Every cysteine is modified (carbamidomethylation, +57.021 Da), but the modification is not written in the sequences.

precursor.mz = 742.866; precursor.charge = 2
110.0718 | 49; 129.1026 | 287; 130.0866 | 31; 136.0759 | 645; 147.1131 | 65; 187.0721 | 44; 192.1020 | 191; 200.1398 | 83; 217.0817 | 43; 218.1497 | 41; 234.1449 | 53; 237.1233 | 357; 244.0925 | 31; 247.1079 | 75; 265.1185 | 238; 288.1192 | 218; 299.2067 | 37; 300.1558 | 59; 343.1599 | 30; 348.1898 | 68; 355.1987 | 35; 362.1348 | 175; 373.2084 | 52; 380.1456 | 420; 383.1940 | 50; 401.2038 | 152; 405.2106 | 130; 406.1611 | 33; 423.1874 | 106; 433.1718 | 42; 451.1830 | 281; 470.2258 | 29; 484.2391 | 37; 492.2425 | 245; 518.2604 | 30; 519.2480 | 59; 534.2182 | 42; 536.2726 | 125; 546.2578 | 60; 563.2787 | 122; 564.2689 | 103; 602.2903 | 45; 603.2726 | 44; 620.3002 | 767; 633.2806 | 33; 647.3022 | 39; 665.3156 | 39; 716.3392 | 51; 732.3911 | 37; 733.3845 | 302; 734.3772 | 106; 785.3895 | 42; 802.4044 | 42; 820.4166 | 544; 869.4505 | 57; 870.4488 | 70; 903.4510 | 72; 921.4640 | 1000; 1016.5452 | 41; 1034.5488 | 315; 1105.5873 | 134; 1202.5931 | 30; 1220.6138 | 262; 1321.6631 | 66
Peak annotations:
147.1131,y1
234.1449,y2
348.1898,y3
405.2106,y4
492.2425,y5
563.2787,y6
620.3002,y7
733.3845,y8
820.4166,y9
921.4640,y10
1034.5488,y11
1105.5873,y12
1220.6138,y13
1321.6631,y14
265.1185,b2
380.1456,b3
451.1830,b4
564.2689,b5
665.3156,b6
129.1026,y1-H2O
130.0866,y1-NH3
602.2903,y7-H2O
603.2726,y7-NH3
802.4044,y9-H2O
903.4510,y10-H2O
1016.5452,y11-H2O
1202.5931,y13-H2O
247.1079,b2-H2O
362.1348,b3-H2O
433.1718,b4-H2O
546.2578,b5-H2O
647.3022,b6-H2O
237.1233,a2
423.1874,a4
536.2726,a5
187.0721,int(DA)
217.0817,int(TD)
288.1192,int(TDA)
300.1558,int(DAL)
373.2084,int(ALTS)
401.2038,int(TDAL)
136.0759,imm. Y
734.3772,y8 iso1
Shortlist:
- YTDALTSIGASGNSK - 99%
Mods: none
Theoretical neutral mass: 1483.7155 Da
Matched intensity: 88%
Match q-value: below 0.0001
From protein: Protein QmcA (GPY51_11310, A0A6L9JKT9)
Taxon: Photorhabdus laumondii
Residues whose order the peaks leave open: none

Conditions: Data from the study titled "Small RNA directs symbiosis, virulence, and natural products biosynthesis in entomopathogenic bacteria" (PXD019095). Origin (species): Photorhabdus laumondii. Protein digestion was performed with trypsin. These spectra were measured on Q Exactive.